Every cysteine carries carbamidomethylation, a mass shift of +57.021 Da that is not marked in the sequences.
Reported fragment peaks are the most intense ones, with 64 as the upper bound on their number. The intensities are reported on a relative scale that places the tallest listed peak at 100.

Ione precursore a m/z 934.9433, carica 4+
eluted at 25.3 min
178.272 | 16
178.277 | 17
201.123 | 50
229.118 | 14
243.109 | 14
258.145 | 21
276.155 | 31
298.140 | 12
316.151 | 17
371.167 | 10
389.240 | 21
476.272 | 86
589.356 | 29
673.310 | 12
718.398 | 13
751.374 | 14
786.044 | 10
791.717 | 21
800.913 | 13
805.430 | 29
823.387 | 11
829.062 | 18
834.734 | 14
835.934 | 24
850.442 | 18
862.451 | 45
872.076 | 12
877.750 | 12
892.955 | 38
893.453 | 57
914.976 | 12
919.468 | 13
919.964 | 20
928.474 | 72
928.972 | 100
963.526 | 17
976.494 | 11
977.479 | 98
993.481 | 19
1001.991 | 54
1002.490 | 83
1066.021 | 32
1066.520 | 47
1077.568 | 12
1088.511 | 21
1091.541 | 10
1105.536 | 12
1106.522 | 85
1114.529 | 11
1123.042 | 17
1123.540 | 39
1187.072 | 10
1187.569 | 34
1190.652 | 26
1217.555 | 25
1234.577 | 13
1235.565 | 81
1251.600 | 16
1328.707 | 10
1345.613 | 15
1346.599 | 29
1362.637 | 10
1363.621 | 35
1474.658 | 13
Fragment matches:
ion	m/z
y2 +EK	276.155
y3 +I	389.240
y4 +S	476.272
y5 +I	589.356
y6 +E	718.398
y7 +S	805.430
y8 +G	862.451
y9 +N(+0.98)	977.479
y10 +E	1106.522
y11 +E	1235.565
y12 +Q	1363.621
b2 +DI	229.118
b3 +S	316.151
b7	751.374
b8 +V	850.442
b9 +I	963.526
b10 +N	1077.568
b11 +I	1190.652
b16 2+	835.934
b17 2+ +N	892.955
b18 2+ +A	928.474
b19 2+ +M(+15.99)	1001.991
b20 2+ +Q	1066.021
b21 2+ +N	1123.042
b22 2+ +Q	1187.072
b22 3+	791.717
y2-H2O	258.145
y10-H2O	1088.511
y11-H2O	1217.555
y12-H2O	1345.613
y12-NH3	1346.599
y12-H2O 2+	673.310
y13-NH3	1474.658
b3-H2O	298.140
b18-H2O 2+	919.468
b18-NH3 2+	919.964
b19-NH3 2+	993.481
b21-NH3 2+	1114.529
a2	201.123
internal-QN	243.109
internal-QNQ	371.167
b17 2+ 13C	893.453
b18 2+ 13C	928.972
b19 2+ 13C	1002.490
b20 2+ 13C	1066.520
b21 2+ 13C	1123.540
b22 2+ 13C	1187.569
Interpretation: DISIANHVINIHTGNANAM(+15.99)QNQQEEN(+0.98)GSEISIEK as its M+1 isotope
Certainty: highly likely
Chemical formula: C153H247N47O60S | Explained intensity: 88% | Cleavages seen: 24 of 33 | Organism: Saccharomyces cerevisiae | Neutral mass: 3735.744 Da (M+1 peak)

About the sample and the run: The sample derives from Saccharomyces cerevisiae. Experimental condition: run type: fraction series; material: purified MCM2-7 double hexamer-Sld3/Sld7 protein complex; treatment: BS3 crosslinking; dose: 5 mM BS3; extract: tryptic peptides, size exclusion enriched crosslinked peptides; fraction: SEC fraction 6. Enzyme: trypsin. Acquisition was done on Orbitrap Fusion Lumos.